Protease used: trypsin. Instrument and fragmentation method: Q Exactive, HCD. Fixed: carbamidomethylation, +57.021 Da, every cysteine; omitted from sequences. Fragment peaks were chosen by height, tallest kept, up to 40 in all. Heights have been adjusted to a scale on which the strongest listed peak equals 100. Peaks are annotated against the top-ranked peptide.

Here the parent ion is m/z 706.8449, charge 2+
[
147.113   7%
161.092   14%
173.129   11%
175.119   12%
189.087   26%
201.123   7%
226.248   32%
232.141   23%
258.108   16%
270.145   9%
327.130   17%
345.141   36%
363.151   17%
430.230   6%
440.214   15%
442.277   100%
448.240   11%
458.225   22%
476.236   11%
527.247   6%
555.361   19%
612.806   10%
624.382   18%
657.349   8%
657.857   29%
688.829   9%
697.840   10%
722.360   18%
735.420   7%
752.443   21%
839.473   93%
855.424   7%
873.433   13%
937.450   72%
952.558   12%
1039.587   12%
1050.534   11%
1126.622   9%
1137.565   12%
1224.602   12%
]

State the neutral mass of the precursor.
Subtract 1.00728 from the m/z and multiply the result by 2: 1411.675 Da.

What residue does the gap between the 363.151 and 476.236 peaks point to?
The distance between the peaks is 113.085, which fits the residue mass of leucine or isoleucine (L/I), 113.084.

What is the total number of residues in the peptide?
Its length is 13 residues.

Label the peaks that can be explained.
442.28 [y4], 839.47 [y8-H3PO4], 937.45 [y8], 345.14 [b4-H2O], 657.86 [precursor-H3PO4 2+], 189.09 [b2], 232.14 [y2], 458.23 [b5-H2O], 752.44 [y7-H3PO4], 555.36 [y5], 722.36 [y6], 624.38 [y6-H3PO4], 363.15 [b4], 258.11 [b3-H2O], 161.09 [a2], 873.43 [b9-H3PO4], 952.56 [y9-H3PO4], 1039.59 [y10-H3PO4], 1137.57 [y10], 175.12 [y1], 1224.60 [y11], 476.24 [b5], 1050.53 [y9], 173.13 [int SI-CO], 448.24 [a5], 612.81 [y11 2+], 697.84 [precursor-H2O 2+], 1126.62 [y11-H3PO4], 201.12 [int SI]

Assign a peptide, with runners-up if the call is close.
TSSSISQS[+79.9663]LPLGR
Estimated confidence: 99%

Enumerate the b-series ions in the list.
b2, b4 and b5.

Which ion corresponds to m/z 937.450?
The ion y8 gives the peak at m/z 937.450; it corresponds to the last 8 residues (SQSLPLGR), charge 1+.

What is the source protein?
Autophagy-related protein 13a (ATG13A, Q9SCK0), residues 506 to 518 (shared; other genes: 4).